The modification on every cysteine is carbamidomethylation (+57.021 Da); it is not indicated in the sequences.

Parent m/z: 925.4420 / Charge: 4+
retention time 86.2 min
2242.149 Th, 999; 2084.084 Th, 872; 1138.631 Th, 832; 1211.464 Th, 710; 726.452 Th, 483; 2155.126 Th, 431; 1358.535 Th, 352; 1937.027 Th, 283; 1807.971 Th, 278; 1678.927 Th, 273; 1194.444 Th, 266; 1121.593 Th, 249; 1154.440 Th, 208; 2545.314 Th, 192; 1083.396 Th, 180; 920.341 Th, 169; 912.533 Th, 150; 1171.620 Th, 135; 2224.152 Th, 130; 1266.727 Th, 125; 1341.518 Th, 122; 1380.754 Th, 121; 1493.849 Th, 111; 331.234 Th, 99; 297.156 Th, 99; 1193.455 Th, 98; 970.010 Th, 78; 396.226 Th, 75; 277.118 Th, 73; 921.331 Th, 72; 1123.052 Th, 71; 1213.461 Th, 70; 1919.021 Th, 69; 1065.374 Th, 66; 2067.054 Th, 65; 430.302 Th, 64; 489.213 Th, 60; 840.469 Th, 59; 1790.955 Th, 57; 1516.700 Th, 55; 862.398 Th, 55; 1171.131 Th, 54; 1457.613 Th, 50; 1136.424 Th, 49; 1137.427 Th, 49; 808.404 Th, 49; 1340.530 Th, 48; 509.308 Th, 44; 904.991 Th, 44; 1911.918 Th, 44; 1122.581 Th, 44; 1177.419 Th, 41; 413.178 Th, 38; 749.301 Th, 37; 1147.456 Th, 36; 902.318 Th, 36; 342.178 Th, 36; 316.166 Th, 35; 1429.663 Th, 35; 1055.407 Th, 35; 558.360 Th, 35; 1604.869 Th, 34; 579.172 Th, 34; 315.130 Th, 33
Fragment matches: y3 +IAK 331.234 | y4 +V 430.302 | y5 +Q 558.360 | y7 +PA 726.452 | y8 +W 912.533 | y10 +PE 1138.631 | y11 +K 1266.727 | y12 +N 1380.754 | y13 +L 1493.849 | y15 +GQ 1678.927 | y16 +E 1807.971 | y17 +E 1937.027 | y18 +F 2084.084 | y19 +A 2155.126 | y20 +S 2242.149 | y20++ 1121.593 | y23 +GFV 2545.314 | b4 342.178 | b5 +M[+15.9949] 489.213 | b9 920.341 | b10 +Y 1083.396 | b11 +A 1154.440 | b12 +G 1211.464 | b13 +F 1358.535 | b14 +V 1457.613 | y14-NH3 1604.869 | y16-NH3 1790.955 | y17-H2O 1919.021 | y18-NH3 2067.054 | y20-H2O 2224.152 | b11-H2O 1136.424 | b11-NH3 1137.427 | b12-H2O 1193.455 | b12-NH3 1194.444 | b13-H2O 1340.530 | b13-NH3 1341.518 | a10 1055.407 | FE internal 277.118 | PAQ internal 297.156 | EGQ internal 315.130 | PAQV internal 396.226 | PAQVI internal 509.308
Candidate sequences:
- GQGVM[+15.9949]SDNDYAGFVSAFEEGQLNKPEWPAQVIAK [almost certain, 99%]
PTMs: oxidation on M5
Molecular formula: C164H244N42O54S
Calculated mass: 3697.7359 Da
Precursor mass error: +0.8 ppm
Bond coverage: 22 of 33
Organism: Sordaria macrospora
Measured neutral mass: 3697.739 Da

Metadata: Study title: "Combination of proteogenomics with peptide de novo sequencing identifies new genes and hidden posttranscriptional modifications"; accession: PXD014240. Material from Sordaria macrospora was analysed. Mycelium ground in liquid nitrogen, buffer extraction, ethanol precipitation, trypsin or GluC digestion; fractionated peptides on Ultimate 3000 nanoLC with Q Exactive HF, or unfractionated on Orbitrap Fusion Lumos for label-free quantification and PRM; PEAKS searches. Recorded for this sample: strain: R19027 (wild type); genotype: wild type; genome: PRJNA391581; material: mycelium; time: 7 days; medium: BMM liquid medium; method: trypsin digestion, pH 8. The peptides result from digestion with trypsin.